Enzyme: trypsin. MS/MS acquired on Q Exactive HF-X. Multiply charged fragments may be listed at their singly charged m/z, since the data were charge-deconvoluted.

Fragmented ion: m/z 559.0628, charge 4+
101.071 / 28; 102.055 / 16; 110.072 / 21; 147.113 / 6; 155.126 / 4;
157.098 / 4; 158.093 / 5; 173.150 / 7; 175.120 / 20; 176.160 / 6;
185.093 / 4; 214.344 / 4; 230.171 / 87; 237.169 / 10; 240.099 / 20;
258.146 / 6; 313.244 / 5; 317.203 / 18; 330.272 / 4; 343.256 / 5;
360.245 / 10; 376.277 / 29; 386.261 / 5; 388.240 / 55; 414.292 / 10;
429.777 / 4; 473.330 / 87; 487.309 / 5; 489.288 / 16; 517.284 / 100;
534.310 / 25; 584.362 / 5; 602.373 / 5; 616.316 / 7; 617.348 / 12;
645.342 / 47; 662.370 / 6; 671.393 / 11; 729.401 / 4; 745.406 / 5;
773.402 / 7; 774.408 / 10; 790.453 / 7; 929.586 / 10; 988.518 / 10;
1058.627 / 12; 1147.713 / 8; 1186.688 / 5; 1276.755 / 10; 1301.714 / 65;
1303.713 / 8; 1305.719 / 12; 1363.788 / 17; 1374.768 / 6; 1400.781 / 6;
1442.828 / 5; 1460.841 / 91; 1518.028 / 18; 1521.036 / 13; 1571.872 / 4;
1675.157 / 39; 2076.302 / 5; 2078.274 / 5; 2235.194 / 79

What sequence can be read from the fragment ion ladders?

The uncharged mass of the precursor at m/z 559.0628 (4+) is 2232.222 Da.

The y ions, taken from the C-terminus, build up from water plus a proton (19.018):
y1 376.277: +357.259 = K(+229.16)
y2 473.330: +97.053 = P
y3 602.373: +129.043 = E
y5 790.453: +188.080 = a gap that could be G + M, or S + T
y6 1147.713: +357.260 = K(+229.16)
y7 1276.755: +129.042 = E
y8 1363.788: +87.033 = S
y9 1460.841: +97.053 = P
From the final y ion to the whole peptide (MH+): 772.39 = a gap (residues unknown)

We read the b series from the N-terminus, starting from a proton (1.007):
b1 317.203: +316.196 = S with the terminal +229.16
b2 388.240: +71.037 = A
b3 517.284: +129.044 = E
b4 645.342: +128.058 = Q
b5 773.402: +128.060 = Q

That gives [TMT6plex]-SAEQQPSEK[TMT6plex]<gap 188.080>EPK[TMT6plex]; these steps do not settle the rest.

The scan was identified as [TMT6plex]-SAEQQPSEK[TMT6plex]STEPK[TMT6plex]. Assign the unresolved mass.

188.080 Da is ST, whose residues add up to 188.080.
Peptide mass: 2232.221 Da (calculated).

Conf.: almost certain
What each peak is: imm Q = 101.071; imm E = 102.055; int PS-CO = 157.098; int PS = 185.093; whole tag = 230.171; y2 2+ = 237.169; b1 = 317.203; a2 = 360.245; y1 = 376.277; b2 = 388.240; y2 = 473.330; int EK[TMT6plex] = 487.309; a3 = 489.288; b3 = 517.284; y3-H2O = 584.362; y3 = 602.373; a4 = 617.348; b4 = 645.342; int PSEK[TMT6plex] = 671.393; a5 = 745.406; b5 = 773.402; y5 = 790.453; y6 = 1147.713; y7 = 1276.755; y8 = 1363.788; y9-H2O = 1442.828; y9 = 1460.841; y10-NH3 = 1571.872